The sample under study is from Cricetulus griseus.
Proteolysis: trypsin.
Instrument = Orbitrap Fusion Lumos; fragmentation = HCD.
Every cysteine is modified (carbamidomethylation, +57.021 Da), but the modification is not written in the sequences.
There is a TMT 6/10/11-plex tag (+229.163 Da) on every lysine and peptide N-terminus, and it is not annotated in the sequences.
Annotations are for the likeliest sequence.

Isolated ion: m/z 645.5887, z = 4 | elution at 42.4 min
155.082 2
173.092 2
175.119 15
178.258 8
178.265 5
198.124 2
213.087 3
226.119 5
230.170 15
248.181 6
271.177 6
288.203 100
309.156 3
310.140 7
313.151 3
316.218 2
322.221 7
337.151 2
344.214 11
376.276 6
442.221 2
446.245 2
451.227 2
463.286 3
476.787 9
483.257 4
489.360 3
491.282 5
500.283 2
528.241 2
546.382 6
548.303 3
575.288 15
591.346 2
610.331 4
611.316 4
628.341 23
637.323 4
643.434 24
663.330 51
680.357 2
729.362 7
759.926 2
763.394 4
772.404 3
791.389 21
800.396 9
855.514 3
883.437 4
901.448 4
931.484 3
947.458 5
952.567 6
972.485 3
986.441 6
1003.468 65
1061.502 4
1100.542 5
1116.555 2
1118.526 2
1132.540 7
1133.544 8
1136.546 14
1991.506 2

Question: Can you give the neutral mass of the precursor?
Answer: 2578.326 Da; that is (m/z − 1.00728) times 4.

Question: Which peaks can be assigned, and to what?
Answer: 230.170: whole tag, 322.221: y(4)++, 376.276: y(1), 446.245: b(2), 476.787: y(7)++, 489.360: y(2), 546.382: y(3), 575.288: b(3), 643.434: y(4), 729.362: b(5), 772.404: a(6), 800.396: b(6), 855.514: y(6), 883.437: b(7)-H2O, 901.448: b(7), 952.567: y(7), 972.485: b(8), 1100.542: b(9)

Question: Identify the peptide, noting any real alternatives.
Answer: DTEPGATAQPQSSQPPDPGLK
P(correct): 99%
Another precursor seems to contribute: NFGDQPDIR, 2+, precursor 645.84. Ions: 175.119: y(1), 288.203: y(2), 491.282: b(2), 500.283: y(4), 548.303: b(3), 628.341: y(5), 663.330: b(4), 791.389: b(5), 947.458: y(8), 1003.468: b(7), 1116.555: b(8)